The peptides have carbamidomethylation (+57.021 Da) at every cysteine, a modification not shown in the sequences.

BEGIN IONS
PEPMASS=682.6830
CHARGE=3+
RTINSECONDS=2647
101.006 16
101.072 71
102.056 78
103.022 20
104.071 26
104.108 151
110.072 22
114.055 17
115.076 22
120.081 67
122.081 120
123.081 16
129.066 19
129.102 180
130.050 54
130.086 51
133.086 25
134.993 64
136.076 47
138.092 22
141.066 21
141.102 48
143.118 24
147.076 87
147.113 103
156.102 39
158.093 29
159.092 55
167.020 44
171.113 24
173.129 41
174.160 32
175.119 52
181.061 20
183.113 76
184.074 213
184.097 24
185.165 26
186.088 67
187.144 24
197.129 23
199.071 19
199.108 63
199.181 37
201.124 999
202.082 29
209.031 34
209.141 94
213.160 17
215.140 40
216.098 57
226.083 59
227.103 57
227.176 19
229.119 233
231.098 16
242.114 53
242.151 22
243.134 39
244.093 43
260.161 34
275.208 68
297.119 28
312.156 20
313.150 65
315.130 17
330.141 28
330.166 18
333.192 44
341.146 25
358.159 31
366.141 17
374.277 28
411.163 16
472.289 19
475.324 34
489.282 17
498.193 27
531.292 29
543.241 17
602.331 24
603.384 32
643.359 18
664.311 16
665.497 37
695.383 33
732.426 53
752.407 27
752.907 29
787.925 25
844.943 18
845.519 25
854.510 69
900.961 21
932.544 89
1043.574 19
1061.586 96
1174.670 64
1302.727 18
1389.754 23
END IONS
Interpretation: DLENANSQLESLEQTVKK (almost certain)
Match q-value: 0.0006 | Order taken from the database: D1-L2, S11-L12
Assigned peaks: a2 at 201.124, b2 at 229.119, NS-H2O internal at 184.074, y1-H2O at 129.102, y1 at 147.113, y9 at 1061.586, y8 at 932.544, immonium E at 102.056, immonium Q at 101.072, y2 at 275.208, NA internal at 186.088, y10 at 1174.670, EN-H2O internal at 226.083, SQ internal at 216.098, y6 at 732.426, y1-NH3 at 130.086, EN internal at 244.093, LE-CO internal at 215.140, LE internal at 243.134, y4 at 475.324, y12²⁺ at 695.383, y5 at 603.384, b3 at 358.159, NA-CO internal at 158.093, y13²⁺ 13C at 752.907, NS internal at 202.082, y9²⁺ at 531.292, NSQ internal at 330.141, y3 at 374.277, ENA-H2O internal at 297.119, y13²⁺ at 752.407, y14²⁺ at 787.925, y12 at 1389.754, QL internal at 242.151, y16-NH3²⁺ at 900.961, y9-H2O at 1043.574, a3 at 330.166, y15²⁺ at 844.943, y11 at 1302.727, y11-NH3²⁺ at 643.359, ENA internal at 315.130, b5 at 543.241

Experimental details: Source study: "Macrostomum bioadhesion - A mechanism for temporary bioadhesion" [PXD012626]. Sample from Macrostomum lignano. Sample conditions: strain: DV1. The protease here was trypsin. How were the spectra acquired? On Q Exactive, using HCD.